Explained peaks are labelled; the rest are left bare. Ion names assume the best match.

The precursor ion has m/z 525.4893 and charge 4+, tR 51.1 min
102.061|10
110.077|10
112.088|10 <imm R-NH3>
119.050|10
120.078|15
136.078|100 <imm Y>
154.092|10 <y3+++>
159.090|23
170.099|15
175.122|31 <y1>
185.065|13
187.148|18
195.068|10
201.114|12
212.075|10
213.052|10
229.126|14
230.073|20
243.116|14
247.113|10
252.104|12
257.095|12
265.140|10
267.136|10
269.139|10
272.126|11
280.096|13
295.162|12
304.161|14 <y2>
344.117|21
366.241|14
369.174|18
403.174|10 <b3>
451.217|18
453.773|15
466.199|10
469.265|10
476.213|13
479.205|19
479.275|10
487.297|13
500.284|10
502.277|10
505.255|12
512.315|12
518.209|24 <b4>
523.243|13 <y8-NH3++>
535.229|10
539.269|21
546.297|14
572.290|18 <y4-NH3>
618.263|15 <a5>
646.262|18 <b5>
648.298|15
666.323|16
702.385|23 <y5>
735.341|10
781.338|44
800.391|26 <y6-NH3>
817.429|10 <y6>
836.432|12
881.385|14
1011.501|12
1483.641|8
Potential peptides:
1. DMRDQYLDNMDIERER [almost certain]
Modified residues: none | Theoretical neutral mass: 2097.9208 Da | Precursor mass error: +3.5 ppm | Bonds covered: 8 of 15 | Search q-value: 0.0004 | Species: Corynebacterium glutamicum | Neutral mass: 2097.928 Da | Residues whose order the peaks leave open: D1-R3, Y6-M10, I12-E13

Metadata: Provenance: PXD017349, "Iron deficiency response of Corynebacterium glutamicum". Sample source (organism): Corynebacterium glutamicum ATCC 13032. Sample conditions: strain: ATCC 13032; genotype: wild type; material: cells; medium: glucose minimal medium; time: late exponential phase; treatment: regular iron; dose: 36 µM iron. Protease used: trypsin. Measured on TripleTOF 6600.